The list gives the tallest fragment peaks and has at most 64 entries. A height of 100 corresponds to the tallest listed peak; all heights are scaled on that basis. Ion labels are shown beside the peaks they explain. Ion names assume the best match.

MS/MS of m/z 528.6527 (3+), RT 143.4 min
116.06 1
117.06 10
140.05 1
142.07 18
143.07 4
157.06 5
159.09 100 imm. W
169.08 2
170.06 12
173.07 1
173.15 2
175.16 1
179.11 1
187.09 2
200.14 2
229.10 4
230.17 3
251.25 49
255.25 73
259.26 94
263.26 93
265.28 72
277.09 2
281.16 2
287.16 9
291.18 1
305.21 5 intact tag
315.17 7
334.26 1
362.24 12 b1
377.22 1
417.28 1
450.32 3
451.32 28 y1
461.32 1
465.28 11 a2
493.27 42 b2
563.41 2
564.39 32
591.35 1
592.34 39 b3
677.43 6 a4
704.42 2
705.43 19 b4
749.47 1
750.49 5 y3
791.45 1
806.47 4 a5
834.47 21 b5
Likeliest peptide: (+304.21)-GMVLEWIK(+304.21)
ID confidence: 98%
Also possible: none in contention
Modified residues: a TMTpro tag on the N-terminus and a TMTpro tag on K8
Mass error: -2.5 ppm
Explained intensity: 36%
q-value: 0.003
Observed mass: 1582.936 Da
Cleavage: one end was not made by the enzyme
Stretches of unproven order: W6-I7

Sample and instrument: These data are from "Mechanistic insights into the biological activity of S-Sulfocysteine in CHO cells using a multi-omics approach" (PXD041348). organism=Cricetulus griseus. Experimental condition: run type: fraction series; strain: CHO-K1 GS; material: cells; extract: tryptic peptides, high pH reversed-phase fraction; fraction: fraction 4. Enzymatic digestion was performed using trypsin. Spectra from timsTOF Pro.